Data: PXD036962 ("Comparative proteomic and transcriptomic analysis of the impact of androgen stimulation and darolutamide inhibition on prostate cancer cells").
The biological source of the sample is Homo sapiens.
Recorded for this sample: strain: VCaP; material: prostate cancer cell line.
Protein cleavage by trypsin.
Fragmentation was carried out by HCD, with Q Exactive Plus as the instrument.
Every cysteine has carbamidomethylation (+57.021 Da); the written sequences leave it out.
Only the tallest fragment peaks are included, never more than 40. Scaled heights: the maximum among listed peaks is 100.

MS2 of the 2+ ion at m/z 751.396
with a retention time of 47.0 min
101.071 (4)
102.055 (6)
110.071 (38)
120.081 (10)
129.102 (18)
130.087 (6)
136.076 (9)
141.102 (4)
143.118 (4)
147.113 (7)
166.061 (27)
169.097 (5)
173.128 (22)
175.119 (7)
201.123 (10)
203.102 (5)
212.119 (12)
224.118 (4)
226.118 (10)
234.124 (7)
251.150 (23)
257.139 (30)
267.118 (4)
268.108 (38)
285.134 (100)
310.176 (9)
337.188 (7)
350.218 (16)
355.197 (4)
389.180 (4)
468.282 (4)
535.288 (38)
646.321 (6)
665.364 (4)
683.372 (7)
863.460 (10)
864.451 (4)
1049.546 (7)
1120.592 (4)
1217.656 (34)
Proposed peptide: FHPASVLSQPQYK, firm
PTMs: none; Chemical formula: C70H104N18O19; Calculated monoisotopic mass: 1500.7725 Da; Share of listed intensity explained: 69%; Backbone bonds with an ion: 7 of 12; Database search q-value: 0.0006; From protein: 3'-5' RNA helicase YTHDC2 (YTHDC2, Q9H6S0); Residues: 1003-1015; Protein's organism: Homo sapiens; Observed mass: 1500.777 Da
Labelled peaks:
- 101.071: imm Q
- 110.071: imm H
- 120.081: imm F
- 129.102: y1-H2O
- 130.087: y1-NH3
- 136.076: imm Y
- 141.102: internal PA-CO
- 147.113: y1
- 169.097: internal PA
- 173.128: internal LS-CO
- 201.123: internal LS
- 226.118: internal QP
- 257.139: a2
- 285.134: b2
- 310.176: y2
- 355.197: internal PASV
- 389.180: internal PQY
- 468.282: internal PASVL
- 535.288: y4
- 646.321: y5-NH3
- 863.460: y7
- 1049.546: y9
- 1120.592: y10
- 1217.656: y11